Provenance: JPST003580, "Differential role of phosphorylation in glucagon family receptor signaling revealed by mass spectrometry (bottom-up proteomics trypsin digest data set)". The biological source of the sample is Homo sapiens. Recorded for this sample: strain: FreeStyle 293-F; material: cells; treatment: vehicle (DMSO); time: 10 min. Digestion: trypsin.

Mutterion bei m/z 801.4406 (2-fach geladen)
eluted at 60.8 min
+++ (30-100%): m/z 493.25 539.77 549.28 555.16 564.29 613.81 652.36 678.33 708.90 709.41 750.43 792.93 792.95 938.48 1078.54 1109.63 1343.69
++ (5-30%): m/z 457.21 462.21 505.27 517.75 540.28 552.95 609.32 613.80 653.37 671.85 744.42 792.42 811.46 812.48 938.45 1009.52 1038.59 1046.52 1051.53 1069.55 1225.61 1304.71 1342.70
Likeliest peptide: NAIH(+57.02)ANLFASFVLK
Estimated confidence: probable, 90%
PTMs: carbamidomethylation on H4; Elemental formula: C75H116N20O19; Theoretical neutral mass: 1600.8726 Da; Cleavages seen: 10 of 13; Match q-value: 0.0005; From protein: Glucagon receptor (GCGR, P47871); Precursor neutral mass: 1600.867 Da; Order not fixed by the main ion series: S10-V12, L13-K14
Annotated peaks: 564.29: b(5), 493.25: b(4), 1109.63: y(10), 678.33: b(6), 1078.54: b(10)-H2O, 539.77: b(10)-H2O++, 708.90: y(12)++, 938.48: b(8), 792.93: parent-NH3++, 652.36: y(11)++, 1225.61: b(11)-H2O, 1038.59: y(9), 505.27: b(9)++, 1009.52: b(9), 792.42: parent-H2O++, 811.46: y(7), 744.42: y(13)++, 613.80: b(11)-NH3++, 671.85: b(12)++, 1342.70: b(12)